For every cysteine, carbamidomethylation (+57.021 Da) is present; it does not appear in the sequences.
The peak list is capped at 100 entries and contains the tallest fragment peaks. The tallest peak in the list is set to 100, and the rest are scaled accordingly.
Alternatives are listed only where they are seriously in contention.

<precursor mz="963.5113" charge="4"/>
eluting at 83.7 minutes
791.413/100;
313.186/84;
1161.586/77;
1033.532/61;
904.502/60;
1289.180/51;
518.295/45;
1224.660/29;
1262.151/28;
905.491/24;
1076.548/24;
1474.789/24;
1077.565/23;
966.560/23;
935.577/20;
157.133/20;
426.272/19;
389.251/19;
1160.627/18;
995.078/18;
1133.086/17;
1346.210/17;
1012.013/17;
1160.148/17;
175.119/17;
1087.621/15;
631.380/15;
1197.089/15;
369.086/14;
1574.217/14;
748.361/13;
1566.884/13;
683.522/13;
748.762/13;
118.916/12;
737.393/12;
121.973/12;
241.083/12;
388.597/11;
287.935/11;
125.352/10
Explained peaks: {"175.119": "y1 +R", "389.251": "y3 +TL", "518.295": "y4 +E", "631.380": "y5 +I", "791.413": "y6 +C", "904.502": "y7 +I", "1033.532": "y8 +E", "1161.586": "y9 +Q", "313.186": "b3 +ALQ", "426.272": "b4 +I", "1160.148": "b20++", "1224.660": "b21++ +E", "1289.180": "b22++ +E", "157.133": "a2"}
Peptide: ALQIPLPTRPHWFLLFGTTEEEIQEICIETLR - strong, 90%
Modifications: only the fixed ones
Elemental formula: C177H276N44O50S
Calculated mass: 3850.0128 Da
Share of listed intensity explained: 58%
Backbone bonds with an ion: 13 of 31
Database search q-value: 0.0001
From protein: Cyclin-L1 (CCNL1, Q9UK58)
Taxon: Homo sapiens
Residues whose order the peaks leave open: A1-Q3, P5-E20, T30-L31

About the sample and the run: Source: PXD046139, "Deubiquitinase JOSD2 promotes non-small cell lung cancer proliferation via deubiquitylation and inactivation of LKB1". The material is from Homo sapiens. Sample conditions: material: cell lysate affinity pull-down. Peptides were produced with trypsin as the protease. Fragmentation by HCD; spectra measured on Q Exactive Plus.